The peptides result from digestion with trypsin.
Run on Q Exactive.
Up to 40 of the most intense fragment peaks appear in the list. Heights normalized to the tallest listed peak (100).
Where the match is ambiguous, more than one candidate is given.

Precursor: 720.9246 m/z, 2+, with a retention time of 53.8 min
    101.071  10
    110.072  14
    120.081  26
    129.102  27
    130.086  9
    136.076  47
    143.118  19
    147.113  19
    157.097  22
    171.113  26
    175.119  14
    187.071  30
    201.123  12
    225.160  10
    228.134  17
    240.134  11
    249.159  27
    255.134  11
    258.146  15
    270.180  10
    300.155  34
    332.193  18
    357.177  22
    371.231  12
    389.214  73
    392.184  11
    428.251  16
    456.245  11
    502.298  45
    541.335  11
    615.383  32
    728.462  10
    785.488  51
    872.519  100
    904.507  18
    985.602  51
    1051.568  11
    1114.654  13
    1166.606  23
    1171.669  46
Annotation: 101.071: immonium Q, 129.102: a2, 130.086: y1-NH3, 143.118: GL-CO internal, 147.113: y1, 157.097: b2, 171.113: GL internal, 187.071: GE internal, 201.123: LS internal, 228.134: GLG internal, 258.146: y2-NH3, 270.180: b3, 300.155: LGE internal, 332.193: y3, 357.177: GLGE internal, 371.231: LSGL internal, 389.214: y4, 428.251: y9-NH3^2, 456.245: b5, 502.298: y5, 615.383: y6, 728.462: y7, 785.488: y8, 872.519: y9, 985.602: y10, 1114.654: y11, 1171.669: y12
Sequences that fit:
* VGLGELSGLLLGGQK (confidence 99%)
Modified residues: none | Precursor error: -0.1 ppm | Share of listed intensity explained: 76%